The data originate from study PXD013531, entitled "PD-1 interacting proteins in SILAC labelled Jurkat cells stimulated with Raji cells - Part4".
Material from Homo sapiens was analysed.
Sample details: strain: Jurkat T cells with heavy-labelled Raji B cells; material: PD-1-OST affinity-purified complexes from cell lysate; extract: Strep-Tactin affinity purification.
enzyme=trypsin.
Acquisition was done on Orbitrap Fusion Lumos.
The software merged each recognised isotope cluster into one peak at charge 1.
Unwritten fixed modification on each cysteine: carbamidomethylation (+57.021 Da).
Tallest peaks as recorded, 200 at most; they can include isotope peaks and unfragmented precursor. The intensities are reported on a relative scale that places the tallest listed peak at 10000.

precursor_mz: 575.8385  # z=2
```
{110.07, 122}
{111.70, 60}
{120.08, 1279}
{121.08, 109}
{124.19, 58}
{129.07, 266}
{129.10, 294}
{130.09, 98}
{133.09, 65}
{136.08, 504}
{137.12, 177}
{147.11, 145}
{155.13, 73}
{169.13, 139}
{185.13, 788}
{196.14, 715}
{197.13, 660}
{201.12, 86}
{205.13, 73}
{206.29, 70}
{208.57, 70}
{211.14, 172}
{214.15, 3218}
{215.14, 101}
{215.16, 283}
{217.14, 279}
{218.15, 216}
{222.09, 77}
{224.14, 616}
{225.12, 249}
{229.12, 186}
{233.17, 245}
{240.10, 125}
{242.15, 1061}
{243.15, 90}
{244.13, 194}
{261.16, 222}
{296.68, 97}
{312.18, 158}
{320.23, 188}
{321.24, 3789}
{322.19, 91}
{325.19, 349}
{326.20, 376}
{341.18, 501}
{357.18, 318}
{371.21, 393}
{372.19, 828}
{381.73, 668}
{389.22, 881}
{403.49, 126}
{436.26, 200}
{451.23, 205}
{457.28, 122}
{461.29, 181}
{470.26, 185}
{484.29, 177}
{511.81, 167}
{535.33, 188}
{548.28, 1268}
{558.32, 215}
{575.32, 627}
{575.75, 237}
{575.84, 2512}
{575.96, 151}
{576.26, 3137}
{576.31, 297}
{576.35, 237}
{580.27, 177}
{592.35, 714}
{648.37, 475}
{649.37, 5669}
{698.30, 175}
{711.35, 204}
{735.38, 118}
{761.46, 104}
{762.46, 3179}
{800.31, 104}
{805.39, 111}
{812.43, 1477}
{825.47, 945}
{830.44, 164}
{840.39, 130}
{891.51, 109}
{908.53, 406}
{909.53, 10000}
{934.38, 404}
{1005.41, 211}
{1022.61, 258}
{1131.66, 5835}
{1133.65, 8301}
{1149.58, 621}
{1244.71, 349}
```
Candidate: QIFLGGVDK[Label:13C(6)15N(2)]R[Label:13C(6)15N(4)] [confident]
Molecular formula: C39[13C]12H85N9[15N]6O14 | Monoisotopic mass: 1149.6625 Da | Bonds covered: 9 of 9 | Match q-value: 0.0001 | Organism: Homo sapiens | Neutral mass: 1149.662 Da
Interpreted peaks: 909.53: y8; 649.37: y6; 321.24: y2; 214.15: a2; 762.46: y7; 575.84: p++; 812.43: b8-H2O; 120.08: immonium F; 242.15: b2; 389.22: b3; 372.19: b3-NH3; 185.13: y1; 592.35: y5; 381.73: y7++; 224.14: b2-H2O; 371.21: b3-H2O; 325.19: y6++; 215.16: a2 isotope; 1022.61: y9; 225.12: b2-NH3; 233.17: int IF-CO; 261.16: int IF; 436.26: y3; 535.33: y4; 484.29: b4-H2O; 511.81: y9++; 830.44: b8; 121.08: immonium F isotope; 891.51: y8-H2O; 296.68: y5++; 243.15: b2 isotope